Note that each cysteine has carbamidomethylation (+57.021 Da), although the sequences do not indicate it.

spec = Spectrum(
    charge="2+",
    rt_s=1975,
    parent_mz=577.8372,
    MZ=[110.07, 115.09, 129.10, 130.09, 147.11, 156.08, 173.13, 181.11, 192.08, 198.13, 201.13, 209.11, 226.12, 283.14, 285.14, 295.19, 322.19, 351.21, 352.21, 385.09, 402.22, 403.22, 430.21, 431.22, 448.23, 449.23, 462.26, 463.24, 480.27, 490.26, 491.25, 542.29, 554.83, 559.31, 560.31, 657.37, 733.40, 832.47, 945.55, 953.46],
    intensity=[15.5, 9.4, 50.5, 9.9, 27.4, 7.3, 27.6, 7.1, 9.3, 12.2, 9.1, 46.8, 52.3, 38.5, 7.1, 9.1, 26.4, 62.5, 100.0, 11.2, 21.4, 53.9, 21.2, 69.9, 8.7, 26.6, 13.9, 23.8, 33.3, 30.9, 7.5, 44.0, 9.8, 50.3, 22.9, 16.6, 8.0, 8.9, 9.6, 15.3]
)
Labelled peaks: y1-NH3 at 130.09, y1 at 147.11, b9++ at 448.23, y5-H2O at 542.29, y5 at 560.31, y6 at 657.37
Interpretation: KGVNVPNAS(fo)IK, speculative; else AHLVGTPAM(ox)IK at M+1, speculative

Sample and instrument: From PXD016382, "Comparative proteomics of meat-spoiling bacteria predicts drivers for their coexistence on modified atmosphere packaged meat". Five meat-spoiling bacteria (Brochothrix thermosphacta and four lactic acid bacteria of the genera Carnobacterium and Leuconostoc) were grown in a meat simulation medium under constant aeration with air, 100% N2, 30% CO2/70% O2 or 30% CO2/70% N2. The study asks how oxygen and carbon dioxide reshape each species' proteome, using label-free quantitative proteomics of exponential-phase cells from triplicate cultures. Recorded for this sample: material: bacterial cells; medium: meat simulation medium; time: exponential growth phase. Enzyme used for proteolysis: trypsin. Run on Q Exactive HF-X, fragmented with HCD.